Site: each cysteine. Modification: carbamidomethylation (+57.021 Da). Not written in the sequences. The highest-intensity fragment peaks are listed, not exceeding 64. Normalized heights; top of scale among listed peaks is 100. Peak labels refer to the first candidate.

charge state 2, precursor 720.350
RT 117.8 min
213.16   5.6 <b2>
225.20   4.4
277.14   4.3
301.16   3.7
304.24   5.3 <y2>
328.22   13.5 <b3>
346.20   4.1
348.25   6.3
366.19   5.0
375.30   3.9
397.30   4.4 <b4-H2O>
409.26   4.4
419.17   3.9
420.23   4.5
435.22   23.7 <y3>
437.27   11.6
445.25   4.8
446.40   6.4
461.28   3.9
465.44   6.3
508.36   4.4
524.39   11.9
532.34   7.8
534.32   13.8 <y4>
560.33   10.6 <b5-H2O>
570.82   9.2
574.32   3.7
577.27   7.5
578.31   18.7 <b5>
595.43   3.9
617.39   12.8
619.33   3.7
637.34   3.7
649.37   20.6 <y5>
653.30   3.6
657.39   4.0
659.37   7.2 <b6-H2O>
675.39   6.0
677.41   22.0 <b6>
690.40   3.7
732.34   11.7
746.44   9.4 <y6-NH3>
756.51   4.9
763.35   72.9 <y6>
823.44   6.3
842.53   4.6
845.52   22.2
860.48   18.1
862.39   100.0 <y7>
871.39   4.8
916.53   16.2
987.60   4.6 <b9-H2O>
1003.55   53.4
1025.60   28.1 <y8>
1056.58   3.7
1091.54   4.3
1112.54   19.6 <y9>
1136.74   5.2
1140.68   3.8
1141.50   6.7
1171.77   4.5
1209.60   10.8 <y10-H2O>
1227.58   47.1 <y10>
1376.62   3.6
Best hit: IVN[+0.9840]SYVNDVMER (0.99)
Elemental formula: C61H98N16O22S
Intensity explained: 56%
Observed mass: 1438.685 Da
Order not fixed by the main ion series: I1-V2, E11-R12

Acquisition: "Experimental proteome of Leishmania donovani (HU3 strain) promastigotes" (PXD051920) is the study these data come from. The biological material was derived from Leishmania donovani. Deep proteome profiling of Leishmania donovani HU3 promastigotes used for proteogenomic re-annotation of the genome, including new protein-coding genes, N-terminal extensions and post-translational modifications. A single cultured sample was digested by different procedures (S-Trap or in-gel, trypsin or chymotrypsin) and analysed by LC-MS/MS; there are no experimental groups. The sample: strain: HU3; material: promastigote cells; time: mid-logarithmic growth phase; medium: RPMI with 10% fetal bovine serum and hemin. Proteins were cut into peptides with trypsin. Source instrument: LTQ Orbitrap Velos. Low-resolution MS/MS; allow 0.5 m/z on fragment masses.